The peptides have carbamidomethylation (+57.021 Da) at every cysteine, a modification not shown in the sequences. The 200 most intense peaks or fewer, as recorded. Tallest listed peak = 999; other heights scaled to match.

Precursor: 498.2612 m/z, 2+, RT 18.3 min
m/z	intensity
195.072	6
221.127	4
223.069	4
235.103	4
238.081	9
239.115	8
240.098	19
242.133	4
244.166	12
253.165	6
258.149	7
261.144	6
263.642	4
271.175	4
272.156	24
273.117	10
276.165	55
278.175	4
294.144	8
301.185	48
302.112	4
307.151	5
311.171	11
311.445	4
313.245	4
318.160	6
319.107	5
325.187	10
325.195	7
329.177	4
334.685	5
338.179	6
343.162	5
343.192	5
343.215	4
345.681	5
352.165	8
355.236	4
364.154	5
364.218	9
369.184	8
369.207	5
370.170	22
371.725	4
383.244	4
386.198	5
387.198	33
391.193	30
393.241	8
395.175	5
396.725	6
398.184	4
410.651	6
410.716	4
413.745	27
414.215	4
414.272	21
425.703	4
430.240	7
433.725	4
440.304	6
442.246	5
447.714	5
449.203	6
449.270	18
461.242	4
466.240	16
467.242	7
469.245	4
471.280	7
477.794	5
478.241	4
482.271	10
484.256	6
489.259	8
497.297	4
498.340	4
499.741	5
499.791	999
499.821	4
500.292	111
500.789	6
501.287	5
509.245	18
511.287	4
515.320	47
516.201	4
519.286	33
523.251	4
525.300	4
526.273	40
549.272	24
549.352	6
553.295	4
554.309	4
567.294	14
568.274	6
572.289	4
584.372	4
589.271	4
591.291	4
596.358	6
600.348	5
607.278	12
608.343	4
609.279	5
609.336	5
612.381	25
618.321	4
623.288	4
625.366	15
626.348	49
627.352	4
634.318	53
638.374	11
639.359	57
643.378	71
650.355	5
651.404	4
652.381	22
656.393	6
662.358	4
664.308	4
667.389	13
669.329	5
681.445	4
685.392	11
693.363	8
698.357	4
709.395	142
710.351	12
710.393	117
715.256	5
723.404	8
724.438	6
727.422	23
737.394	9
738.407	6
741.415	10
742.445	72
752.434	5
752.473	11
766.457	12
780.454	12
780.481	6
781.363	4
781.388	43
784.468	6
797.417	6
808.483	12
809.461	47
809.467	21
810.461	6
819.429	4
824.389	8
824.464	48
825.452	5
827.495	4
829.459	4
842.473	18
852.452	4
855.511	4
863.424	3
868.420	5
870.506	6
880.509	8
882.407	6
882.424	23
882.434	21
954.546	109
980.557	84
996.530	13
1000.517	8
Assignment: ITFDKDTR (fairly confident)
Molecular formula: C43H70N12O15
Calculated mass: 994.5084 Da
Precursor error: -0.5 ppm
Protein match: DUF2164 domain-containing protein (CCNA_00812, A0A0H3C4N2)
Organism: Caulobacter vibrioides
Labelled peaks: {"276.165": "y2+", "634.318": "y5+", "781.388": "y6+", "519.286": "y4+", "391.193": "y3+", "882.434": "y7+", "489.259": "p-H2O++", "352.165": "b6-NH3++"}

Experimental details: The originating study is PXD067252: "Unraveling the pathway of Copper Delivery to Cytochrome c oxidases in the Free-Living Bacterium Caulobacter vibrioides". The sample under study is from Caulobacter vibrioides NA1000. Experimental condition: strain: NA1000; material: whole cells. The protein sample was treated with trypsin for digestion. MS used: timsTOF Pro.